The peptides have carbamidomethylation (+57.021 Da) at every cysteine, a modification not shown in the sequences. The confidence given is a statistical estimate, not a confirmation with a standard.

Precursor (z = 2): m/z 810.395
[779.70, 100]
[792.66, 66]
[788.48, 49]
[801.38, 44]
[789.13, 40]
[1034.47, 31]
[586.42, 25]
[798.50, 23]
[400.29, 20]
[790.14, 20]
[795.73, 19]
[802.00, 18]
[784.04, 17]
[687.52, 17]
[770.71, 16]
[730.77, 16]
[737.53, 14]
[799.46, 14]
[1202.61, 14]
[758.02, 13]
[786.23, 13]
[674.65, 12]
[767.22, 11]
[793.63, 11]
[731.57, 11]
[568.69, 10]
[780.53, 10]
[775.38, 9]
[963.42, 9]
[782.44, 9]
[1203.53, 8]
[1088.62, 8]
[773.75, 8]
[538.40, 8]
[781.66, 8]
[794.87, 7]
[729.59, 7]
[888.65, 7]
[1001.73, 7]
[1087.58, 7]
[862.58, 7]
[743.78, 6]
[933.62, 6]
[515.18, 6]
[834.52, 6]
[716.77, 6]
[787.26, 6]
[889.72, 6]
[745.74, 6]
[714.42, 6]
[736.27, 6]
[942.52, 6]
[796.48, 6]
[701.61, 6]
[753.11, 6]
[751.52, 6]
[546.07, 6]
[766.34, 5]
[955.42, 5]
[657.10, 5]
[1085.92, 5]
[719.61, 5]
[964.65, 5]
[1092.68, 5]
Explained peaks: 586.42 [y(5)+] | 687.52 [y(6)+] | 786.23 [b(6)+] | 787.26 [b(6)+ M+1] | 801.38 [p-H2O++] | 834.52 [y(7)+] | 933.62 [b(7)+] | 963.42 [y(8)+] | 1034.47 [b(8)+] | 1092.68 [y(9)+]
Candidate sequences:
  [Carbamyl]-LEELEEFTPDNIK (35%)
Observed mass: 1618.775 Da

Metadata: In terms of species, the sample is from Bacillus subtilis subsp. subtilis str. 168. Sample conditions: strain: 168 trp+; material: cells; extract: Lys-C digest; method: LTQ Orbitrap Elite, CID. Peptide fragmentation: CID. Fragment tolerance: 0.5 m/z.